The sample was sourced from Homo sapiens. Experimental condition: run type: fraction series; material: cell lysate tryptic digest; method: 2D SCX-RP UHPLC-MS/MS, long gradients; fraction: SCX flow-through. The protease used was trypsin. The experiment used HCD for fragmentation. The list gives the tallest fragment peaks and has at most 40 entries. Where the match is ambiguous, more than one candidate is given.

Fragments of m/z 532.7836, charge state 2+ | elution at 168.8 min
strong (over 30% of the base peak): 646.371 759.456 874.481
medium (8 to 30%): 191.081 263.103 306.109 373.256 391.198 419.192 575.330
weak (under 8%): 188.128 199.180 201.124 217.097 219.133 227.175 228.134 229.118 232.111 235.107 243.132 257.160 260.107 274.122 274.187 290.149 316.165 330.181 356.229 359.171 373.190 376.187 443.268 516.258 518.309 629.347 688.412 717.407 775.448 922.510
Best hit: [+43.0058]-FDILC[+57.0215]VVR (99%)
PTMs: carbamylation on the N-terminus and carbamidomethylation on C5
Elemental formula: C47H77N13O13S
Monoisotopic mass: 1063.5485 Da
Precursor error: +3.9 ppm
Explained intensity: 78%
Bond coverage: 5 of 7
Protein match: DNA replication licensing factor MCM2 (MCM2, P49736)
Taxon: Homo sapiens
Peak labels: b1 = 191.081 | internal-IL-28 = 199.180 | internal-DI-28 = 201.124 | internal-IL = 227.175 | internal-DI = 229.118 | internal-C[+57.0215]V-28 = 232.111 | y2-17 = 257.160 | internal-C[+57.0215]V = 260.107 | internal-LC[+57.0215] = 274.122 | y2 = 274.187 | b2 = 306.109 | y3-17 = 356.229 | internal-LC[+57.0215]V = 373.190 | y3 = 373.256 | a3 = 391.198 | b3 = 419.192 | y4-17 = 516.258 | y5-17 = 629.347 | y5 = 646.371 | y6 = 759.456 | y7 = 874.481